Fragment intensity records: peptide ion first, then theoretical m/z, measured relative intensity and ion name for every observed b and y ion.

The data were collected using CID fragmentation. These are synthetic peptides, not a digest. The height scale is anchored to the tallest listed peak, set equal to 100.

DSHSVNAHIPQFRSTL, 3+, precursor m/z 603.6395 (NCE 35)
340.125  2 [b(3)]
424.735  73 [y(7) 2+]
427.157  2 [b(4)]
481.277  37 [y(8) 2+]
526.226  1 [b(5)]
549.806  2 [y(9) 2+]
585.325  2 [y(10) 2+]
623.351  5 [y(5)]
642.346  4 [y(11) 2+]
691.881  5 [y(12) 2+]
711.306  8 [b(7)]
735.397  21 [y(13) 2+]
751.410  3 [y(6)]
803.926  2 [y(14) 2+]
848.462  100 [y(7)]
961.449  13 [b(9)]

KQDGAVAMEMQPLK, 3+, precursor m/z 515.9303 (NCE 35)
147.113  2 [y(1)]
243.158  2 [y(4) 2+]
257.161  1 [b(2)]
260.197  3 [y(2)]
300.161  3 [b(6) 2+]
308.678  2 [y(5) 2+]
335.680  17 [b(7) 2+]
357.250  44 [y(3)]
372.188  3 [b(3)]
373.199  5 [y(6) 2+]
401.200  22 [b(8) 2+]
429.209  4 [b(4)]
438.720  31 [y(7) 2+]
465.721  25 [b(9) 2+]
474.238  24 [y(8) 2+]
485.308  27 [y(4)]
500.246  11 [b(5)]
531.241  12 [b(10) 2+]
559.291  2 [y(10) 2+]
587.802  2 [y(11) 2+]
595.271  61 [b(11) 2+]
599.315  28 [b(6)]
616.349  35 [y(5)]
643.797  4 [b(12) 2+]
645.315  2 [y(12) 2+]
670.352  37 [b(7)]
700.339  100 [b(13) 2+]
709.344  2 [y(13) 2+]
745.391  39 [y(6)]
801.392  8 [b(8)]
876.432  16 [y(7)]
930.435  5 [b(9)]
947.469  4 [y(8)]
1061.475  2 [b(10)]

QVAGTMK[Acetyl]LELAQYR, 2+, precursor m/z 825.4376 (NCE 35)
299.171  10 [b(3)]
338.182  35 [y(2)]
356.193  2 [b(4)]
436.239  2 [b(8) 2+]
457.241  4 [b(5)]
466.241  65 [y(3)]
500.760  2 [b(9) 2+]
537.278  99 [y(4)]
557.302  2 [b(10) 2+]
588.281  16 [b(6)]
592.821  2 [b(11) 2+]
597.321  8 [y(9) 2+]
647.845  2 [y(10) 2+]
650.362  64 [y(5)]
676.356  12 [y(11) 2+]
711.874  56 [y(12) 2+]
738.382  8 [b(13) 2+]
758.387  16 [b(7)]
761.408  40 [y(13) 2+]
779.405  100 [y(6)]
871.471  18 [b(8)]
892.489  93 [y(7)]
1000.513  18 [b(9)]
1062.594  70 [y(8)]
1113.597  39 [b(10)]
1184.634  27 [b(11)]
1193.635  40 [y(9)]
1294.682  11 [y(10)]
1312.693  24 [b(12)]
1351.704  45 [y(11)]
1422.741  39 [y(12)]
1475.756  16 [b(13)]
1521.809  4 [y(13)]

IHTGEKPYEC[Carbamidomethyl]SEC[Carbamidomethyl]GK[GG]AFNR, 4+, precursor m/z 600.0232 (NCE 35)
175.119  2 [y(1)]
222.790  3 [b(6) 3+]
251.150  27 [b(2)]
255.141  1 [b(7) 3+]
269.635  2 [b(5) 2+]
289.162  9 [y(2)]
333.682  4 [b(6) 2+]
352.198  5 [b(3)]
375.206  7 [y(5) 2+]
394.849  2 [y(9) 3+]
403.717  7 [y(6) 2+]
405.854  1 [b(10) 3+]
436.230  38 [y(3)]
448.192  2 [y(10) 3+]
463.740  2 [b(8) 2+]
477.878  2 [b(12) 3+]
483.732  19 [y(7) 2+]
491.207  3 [y(11) 3+]
507.267  75 [y(4)]
528.261  10 [b(9) 2+]
531.222  5 [b(13) 3+]
538.262  14 [b(5)]
545.561  2 [y(12) 3+]
548.254  4 [y(8) 2+]
550.229  6 [b(14) 3+]
577.912  25 [y(13) 3+]
591.770  100 [y(9) 2+]
608.277  3 [b(10) 2+]
620.610  3 [y(14) 3+]
630.942  6 [b(15) 3+]
651.793  3 [b(11) 2+]
654.621  3 [b(16) 3+]
663.625  2 [y(15) 3+]
666.357  4 [b(6)]
671.785  11 [y(10) 2+]
682.632  37 [y(16) 3+]
703.644  3 [b(17) 3+]
716.314  91 [b(12) 2+]
736.306  6 [y(11) 2+]
741.658  3 [b(18) 3+]
749.405  8 [y(5)]
762.000  8 [y(18) 3+]
763.410  2 [b(7)]
796.329  9 [b(13) 2+]
806.427  16 [y(6)]
817.838  3 [y(12) 2+]
824.840  26 [b(14) 2+]
866.364  10 [y(13) 2+]
926.473  1 [b(8)]
930.412  3 [y(14) 2+]
945.909  1 [b(15) 2+]
966.457  5 [y(7)]
1023.444  2 [y(16) 2+]
1054.962  2 [b(17) 2+]
1055.516  1 [b(9)]

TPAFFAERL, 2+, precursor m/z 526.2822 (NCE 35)
199.108  14 [b(2)]
270.145  23 [b(3)]
288.203  6 [y(2)]
318.179  2 [y(5) 2+]
391.713  1 [y(6) 2+]
417.213  39 [b(4)]
427.232  5 [y(7) 2+]
460.735  51 [b(8) 2+]
475.758  48 [y(8) 2+]
488.283  42 [y(4)]
564.282  7 [b(5)]
635.319  100 [b(6)]
764.361  3 [b(7)]
782.420  46 [y(6)]
853.457  37 [y(7)]
920.462  6 [b(8)]
950.509  2 [y(8)]

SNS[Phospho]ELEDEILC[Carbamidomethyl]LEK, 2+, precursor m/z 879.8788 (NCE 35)
276.155  7 [y(2)]
369.081  23 [b(3)]
389.239  17 [y(3)]
498.123  8 [b(4)]
510.258  3 [y(8) 2+]
549.270  100 [y(4)]
574.779  5 [y(9) 2+]
611.207  7 [b(5)]
631.321  6 [y(10) 2+]
662.354  89 [y(5)]
695.842  18 [y(11) 2+]
740.250  14 [b(6)]
775.438  45 [y(6)]
779.341  10 [y(12) 2+]
836.363  55 [y(13) 2+]
855.277  59 [b(7)]
904.481  28 [y(7)]
984.319  9 [b(8)]
1019.508  77 [y(8)]
1097.403  16 [b(9)]
1148.550  91 [y(9)]
1210.488  19 [b(10)]
1261.634  44 [y(10)]
1370.518  17 [b(11)]
1390.677  10 [y(11)]
1483.602  4 [b(12)]
1557.675  5 [y(12)]
1612.645  5 [b(13)]

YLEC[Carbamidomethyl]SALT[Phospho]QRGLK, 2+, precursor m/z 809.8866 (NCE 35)
260.197  1 [y(2)]
277.155  7 [b(2)]
317.218  16 [y(3)]
391.700  9 [y(6) 2+]
406.197  11 [b(3)]
448.242  2 [y(7) 2+]
473.319  15 [y(4)]
483.760  5 [y(8) 2+]
527.276  4 [y(9) 2+]
566.228  7 [b(4)]
601.378  21 [y(5)]
607.292  3 [y(10) 2+]
651.781  4 [b(10) 2+]
653.260  100 [b(5)]
671.813  4 [y(11) 2+]
680.292  4 [b(11) 2+]
724.297  10 [b(6)]
728.355  6 [y(12) 2+]
736.834  9 [b(12) 2+]
782.392  40 [y(6)]
837.381  7 [b(7)]
895.476  6 [y(7)]
966.513  7 [y(8)]
1018.395  14 [b(8)]
1053.545  6 [y(9)]
1302.555  5 [b(10)]
1342.619  3 [y(11)]
1359.576  3 [b(11)]
1455.703  2 [y(12)]
1472.660  4 [b(12)]

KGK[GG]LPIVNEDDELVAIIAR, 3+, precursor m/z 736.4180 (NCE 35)
246.156  7 [y(2)]
359.240  28 [y(3)]
376.245  1 [b(6) 2+]
425.779  5 [b(7) 2+]
428.262  2 [b(3)]
472.324  41 [y(4)]
482.801  4 [b(8) 2+]
500.295  1 [y(9) 2+]
541.346  17 [b(4)]
543.361  79 [y(5)]
547.322  13 [b(9) 2+]
604.835  11 [b(10) 2+]
622.330  4 [y(11) 2+]
638.398  2 [b(5)]
642.430  64 [y(6)]
662.349  15 [b(11) 2+]
679.352  12 [y(12) 2+]
726.870  10 [b(12) 2+]
728.886  2 [y(13) 2+]
751.482  11 [b(6)]
755.514  25 [y(7)]
783.412  50 [b(13) 2+]
785.428  3 [y(14) 2+]
832.946  100 [b(14) 2+]
833.954  36 [y(15) 2+]
850.551  18 [b(7)]
868.465  68 [b(15) 2+]
884.556  10 [y(8)]
890.496  1 [y(16) 2+]
925.007  71 [b(16) 2+]
964.594  3 [b(8)]
981.549  40 [b(17) 2+]
999.583  11 [y(9)]
1017.068  12 [b(18) 2+]
1040.076  4 [y(18) 2+]
1093.636  1 [b(9)]
1114.610  10 [y(10)]
1208.663  2 [b(10)]
1243.653  3 [y(11)]
1357.696  3 [y(12)]

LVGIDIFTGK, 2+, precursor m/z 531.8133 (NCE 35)
213.160  23 [b(2)]
270.181  5 [b(3)]
305.182  2 [y(3)]
383.265  6 [b(4)]
452.250  5 [y(4)]
475.271  5 [y(9) 2+]
498.292  3 [b(5)]
565.334  4 [y(5)]
611.376  2 [b(6)]
680.361  24 [y(6)]
758.445  1 [b(7)]
793.445  3 [y(7)]
850.467  100 [y(8)]
916.514  6 [b(9)]
949.535  3 [y(9)]

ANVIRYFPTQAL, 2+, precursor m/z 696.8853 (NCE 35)
285.156  3 [b(3)]
331.198  2 [y(3)]
398.240  8 [b(4)]
432.245  2 [y(4)]
481.266  1 [b(8) 2+]
529.298  81 [y(5)]
531.790  2 [b(9) 2+]
554.341  7 [b(5)]
595.819  31 [b(10) 2+]
604.345  1 [y(10) 2+]
631.338  84 [b(11) 2+]
676.366  8 [y(6)]
717.404  11 [b(6)]
839.430  4 [y(7)]
864.473  100 [b(7)]
961.525  3 [b(8)]
995.531  5 [y(8)]
1062.573  7 [b(9)]
1108.615  4 [y(9)]
1190.632  7 [b(10)]

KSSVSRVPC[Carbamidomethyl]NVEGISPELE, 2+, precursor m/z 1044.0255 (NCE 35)
487.240  38 [y(4)]
489.267  2 [b(5)]
574.272  42 [y(5)]
607.819  1 [b(11) 2+]
645.368  15 [b(6)]
687.356  1 [y(6)]
700.851  2 [b(13) 2+]
744.377  48 [y(7)]
757.393  20 [b(14) 2+]
799.896  2 [y(14) 2+]
800.909  19 [b(15) 2+]
841.489  8 [b(8)]
849.436  5 [b(16) 2+]
873.420  9 [y(8)]
913.957  58 [b(17) 2+]
936.462  2 [y(17) 2+]
970.499  100 [b(18) 2+]
972.488  5 [y(9)]
979.978  6 [y(18) 2+]
1001.520  4 [b(9)]
1086.531  3 [y(10)]
1115.563  10 [b(10)]
1214.631  19 [b(11)]
1343.674  68 [b(12)]
1400.695  6 [b(13)]
1442.683  4 [y(13)]
1513.779  67 [b(14)]
1598.784  3 [y(14)]
1600.811  27 [b(15)]
1685.816  3 [y(15)]
1871.917  2 [y(17)]
1958.949  1 [y(18)]

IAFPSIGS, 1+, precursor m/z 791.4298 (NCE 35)
276.155  3 [y(3)]
363.187  2 [y(4)]
460.240  100 [y(5)]
516.282  11 [b(5)]
607.309  50 [y(6)]
629.366  88 [b(6)]
678.346  2 [y(7)]
686.387  22 [b(7)]

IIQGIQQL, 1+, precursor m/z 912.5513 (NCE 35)
355.234  4 [b(3)]
388.219  15 [y(3)]
412.255  15 [b(4)]
501.303  2 [y(4)]
525.340  37 [b(5)]
558.325  14 [y(5)]
653.398  53 [b(6)]
686.383  64 [y(6)]
781.457  100 [b(7)]
799.467  9 [y(7)]

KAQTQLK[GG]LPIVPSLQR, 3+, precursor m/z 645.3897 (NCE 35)
300.677  4 [y(5) 2+]
303.178  1 [y(2)]
328.198  7 [b(3)]
350.211  3 [y(6) 2+]
416.262  1 [y(3)]
429.246  4 [b(4)]
455.279  82 [y(8) 2+]
456.767  11 [b(7) 2+]
503.294  3 [y(4)]
511.821  14 [y(9) 2+]
513.309  44 [b(8) 2+]
557.304  8 [b(5)]
561.835  7 [b(9) 2+]
600.346  91 [y(5)]
618.377  49 [b(10) 2+]
632.890  6 [y(10) 2+]
667.911  47 [b(11) 2+]
670.388  35 [b(6)]
689.432  2 [y(11) 2+]
699.415  47 [y(6)]
716.438  2 [b(12) 2+]
753.462  2 [y(12) 2+]
759.954  1 [b(13) 2+]
803.986  1 [y(13) 2+]
812.499  9 [y(7)]
816.496  1 [b(14) 2+]
868.015  1 [y(14) 2+]
880.525  2 [b(15) 2+]
903.533  5 [y(15) 2+]
909.552  100 [y(8)]
912.526  9 [b(7)]
1022.636  6 [y(9)]
1025.610  45 [b(8)]